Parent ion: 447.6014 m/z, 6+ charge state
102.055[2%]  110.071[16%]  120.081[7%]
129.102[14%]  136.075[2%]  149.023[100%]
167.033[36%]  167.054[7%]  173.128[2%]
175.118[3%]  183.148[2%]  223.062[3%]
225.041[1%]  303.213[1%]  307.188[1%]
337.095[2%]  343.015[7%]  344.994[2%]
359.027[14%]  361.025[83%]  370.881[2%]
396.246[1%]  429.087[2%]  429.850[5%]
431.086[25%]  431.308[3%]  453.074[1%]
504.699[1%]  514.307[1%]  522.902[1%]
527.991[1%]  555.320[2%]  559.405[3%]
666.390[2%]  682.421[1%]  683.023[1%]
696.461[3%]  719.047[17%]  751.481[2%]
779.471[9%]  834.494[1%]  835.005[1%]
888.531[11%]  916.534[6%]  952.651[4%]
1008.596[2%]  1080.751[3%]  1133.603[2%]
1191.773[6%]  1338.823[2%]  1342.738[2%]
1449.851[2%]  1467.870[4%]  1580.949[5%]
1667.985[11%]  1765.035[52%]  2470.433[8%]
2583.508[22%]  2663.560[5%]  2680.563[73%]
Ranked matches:
1. PLARDLLHPSLEEEKKKHKKKR, 0.99
Mods: none; Chemical formula: C119H206N38O32; Matched intensity: 40%; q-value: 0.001; Source protein: Small ribosomal subunit protein eS27-like (Rps27l, Q6ZWY3); Stretches of unproven order: A3-L6
Peak annotations:
* 2680.563 = p
* 1765.035 = y14
* 2583.508 = y21
* 110.071 = Imm-H
* 1667.985 = y13
* 779.471 = b7
* 2470.433 = y20
* 1191.773 = y9-H2O
* 916.534 = b8
* 1580.949 = y12
* 1467.870 = y11
* 952.651 = y7
* 1080.751 = y8
* 696.461 = y5
* 175.118 = y1
* 559.405 = y4
* 431.308 = y3
* 102.055 = Imm-E
* 1338.823 = y10
* 1342.738 = b12
* 751.481 = a7
* 666.390 = b6
* 183.148 = a2
* 1449.851 = y11-H2O
* 834.494 = y13 2+
* 303.213 = y2

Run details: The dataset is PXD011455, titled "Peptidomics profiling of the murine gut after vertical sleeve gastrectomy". Origin (species): Mus musculus. Sample conditions: extract: 80% acetonitrile supernatant, HLB solid phase extraction, reduced and alkylated peptides. These are peptides measured without any protease digest. MS instrument: Q Exactive.